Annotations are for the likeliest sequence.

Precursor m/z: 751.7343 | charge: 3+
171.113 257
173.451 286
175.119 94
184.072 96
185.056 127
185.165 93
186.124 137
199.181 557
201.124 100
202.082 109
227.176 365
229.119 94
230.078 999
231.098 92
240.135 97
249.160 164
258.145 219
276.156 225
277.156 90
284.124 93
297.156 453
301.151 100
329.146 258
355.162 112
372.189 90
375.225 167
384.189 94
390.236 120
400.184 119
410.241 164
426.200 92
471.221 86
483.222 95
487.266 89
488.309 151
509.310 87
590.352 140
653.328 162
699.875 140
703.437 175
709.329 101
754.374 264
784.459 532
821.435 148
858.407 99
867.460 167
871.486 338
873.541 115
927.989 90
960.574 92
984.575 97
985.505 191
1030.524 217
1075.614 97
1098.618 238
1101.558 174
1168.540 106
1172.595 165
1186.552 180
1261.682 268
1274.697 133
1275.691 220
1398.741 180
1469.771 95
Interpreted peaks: 171.11 is b2; 258.15 is y2-H2O; 276.16 is y2; 297.16 is int(PAQ); 329.15 is int(N(+0.98)NV); 375.23 is y3; 384.19 is int(SPAQ); 400.18 is int(GIN(+0.98)N); 410.24 is int(PAQL); 488.31 is y4; 509.31 is int(PAQLV); 699.88 is y12^2+; 784.46 is y7; 821.44 is y15^2+; 871.49 is y8; 927.99 is y17^2+; 984.58 is y9; 985.51 is y18^2+; 1098.62 is y10; 1261.68 is y11; 1398.74 is y12; 1469.77 is y13
What it could be:
#1 LGIN(+0.98)NVTAAHYNLSPAQLVEK (90%)
#2 LGINN(+0.98)VTAAHYNLSPAQLVEK (10%)
Formula: C100H161N27O32
Calculated mass: 2252.1801 Da
Share of listed intensity explained: 39%
Cleavages seen: 14 of 20
Protein: Phosphoenolpyruvate carboxykinase (ATP) (pckA, Q8REI2)
Order not shown by the fragments: L1-G2, N5-V6, T7-A8, P15-Q17, E20-K21

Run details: Origin (species): Fusobacterium nucleatum subsp. nucleatum ATCC 23726. Conditions of this sample: strain: ATCC 23726; material: cells; genome: NZ_CP028109.1. Peptides were generated by digestion with trypsin. Acquisition details: instrument Orbitrap Fusion, fragmentation HCD.